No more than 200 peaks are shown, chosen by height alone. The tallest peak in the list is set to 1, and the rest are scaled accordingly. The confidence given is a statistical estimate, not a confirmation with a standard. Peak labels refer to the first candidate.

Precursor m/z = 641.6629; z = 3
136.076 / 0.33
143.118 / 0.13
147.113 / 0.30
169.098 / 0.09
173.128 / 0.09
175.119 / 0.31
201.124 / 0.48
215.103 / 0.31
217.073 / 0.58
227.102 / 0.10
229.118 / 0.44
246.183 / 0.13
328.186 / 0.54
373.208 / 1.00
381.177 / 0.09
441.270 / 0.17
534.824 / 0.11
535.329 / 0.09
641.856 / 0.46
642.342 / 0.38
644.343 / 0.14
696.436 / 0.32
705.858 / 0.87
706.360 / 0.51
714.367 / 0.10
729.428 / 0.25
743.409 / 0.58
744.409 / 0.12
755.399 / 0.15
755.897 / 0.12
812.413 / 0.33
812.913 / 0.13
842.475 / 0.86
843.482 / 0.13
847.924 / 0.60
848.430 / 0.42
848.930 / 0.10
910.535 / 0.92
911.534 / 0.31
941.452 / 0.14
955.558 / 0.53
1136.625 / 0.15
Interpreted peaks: Y immonium 136.076, y1 175.119, a2 201.124, b2 229.118, y12(2+) 705.858, y12(2+)+i 706.360, y13(2+) 755.399, y13(2+)+i 755.897, y14(2+) 812.413, y14(2+)+i 812.913, y15(2+) 847.924, y15(2+)+i 848.430, y15(2+)+2i 848.930, y7-NH3 941.452
Likeliest peptide: VEANVGAPQVSYRETFR (90%)
Mods: none
Monoisotopic mass: 1921.9646 Da
Bonds covered: 5 of 16
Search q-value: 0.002
Organism: Streptococcus mutans
Stretches of unproven order: V1-E2, G6-F16
Probable co-eluting peptide: VDLLVVRDPEK/2 at m/z 641.87, with y1 147.113, b2 215.103, b3 328.186, y3 373.208, b4 441.270, y6 743.409, y7 842.475, b8 910.535, y8 955.558, b10 1136.625

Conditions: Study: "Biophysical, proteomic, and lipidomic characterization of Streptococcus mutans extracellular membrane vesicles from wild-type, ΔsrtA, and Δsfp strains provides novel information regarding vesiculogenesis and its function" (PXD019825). organism=Streptococcus mutans serotype C. The sample: material: cytoplasmic membrane; medium: Terleckyj defined medium; genotype: sfp deletion. Digested with trypsin. Data were collected on Q Exactive HF.